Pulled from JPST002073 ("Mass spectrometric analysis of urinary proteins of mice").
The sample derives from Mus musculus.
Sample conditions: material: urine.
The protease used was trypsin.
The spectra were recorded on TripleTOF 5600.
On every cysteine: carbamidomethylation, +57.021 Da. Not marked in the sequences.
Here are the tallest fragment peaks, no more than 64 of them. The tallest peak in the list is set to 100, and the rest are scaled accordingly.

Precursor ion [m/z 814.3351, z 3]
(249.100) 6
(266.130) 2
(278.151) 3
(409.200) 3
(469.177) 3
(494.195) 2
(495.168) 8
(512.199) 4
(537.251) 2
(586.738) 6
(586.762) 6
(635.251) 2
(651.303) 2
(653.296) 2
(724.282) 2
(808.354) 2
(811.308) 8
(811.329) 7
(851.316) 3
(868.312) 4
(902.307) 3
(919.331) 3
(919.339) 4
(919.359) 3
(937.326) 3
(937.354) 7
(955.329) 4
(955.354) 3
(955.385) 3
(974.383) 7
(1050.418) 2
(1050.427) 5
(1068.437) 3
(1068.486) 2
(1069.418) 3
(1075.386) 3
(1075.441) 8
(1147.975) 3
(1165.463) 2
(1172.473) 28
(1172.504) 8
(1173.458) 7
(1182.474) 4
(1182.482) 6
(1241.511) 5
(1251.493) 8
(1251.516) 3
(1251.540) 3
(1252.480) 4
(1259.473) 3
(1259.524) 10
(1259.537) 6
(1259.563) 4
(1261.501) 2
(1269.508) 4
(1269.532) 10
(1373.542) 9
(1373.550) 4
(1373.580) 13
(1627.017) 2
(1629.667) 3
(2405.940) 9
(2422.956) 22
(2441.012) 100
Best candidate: QHMDPDGSSINSPTYCNQMMK, 0.99
Modified residues: only the fixed ones
Elemental formula: C98H153N29O36S4
Mass error: -3.3 ppm
Explained intensity: 32%
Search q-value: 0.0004
Assigned peaks: 249.100 -> b2-17 | 266.130 -> b2 | 278.151 -> y2 | 409.200 -> y3 | 469.177 -> b9-18(2+) | 495.168 -> b4-17 | 512.199 -> b4 | 537.251 -> y4 | 586.738 -> y9(2+) | 635.251 -> b12(2+) | 651.303 -> y5 | 724.282 -> b6 | 811.329 -> y6 | 868.312 -> b8 | 937.354 -> b9-18 | 955.354 -> b9 | 974.383 -> y7 | 1050.427 -> b10-18 | 1068.437 -> b10 | 1075.441 -> y8 | 1147.975 -> y20-18(2+) | 1165.463 -> b11-17 | 1172.504 -> y9 | 1182.482 -> b11 | 1241.511 -> y10-18 | 1251.516 -> b12-18 | 1252.480 -> b12-17 | 1259.524 -> y10 | 1269.508 -> b12 | 1373.550 -> y11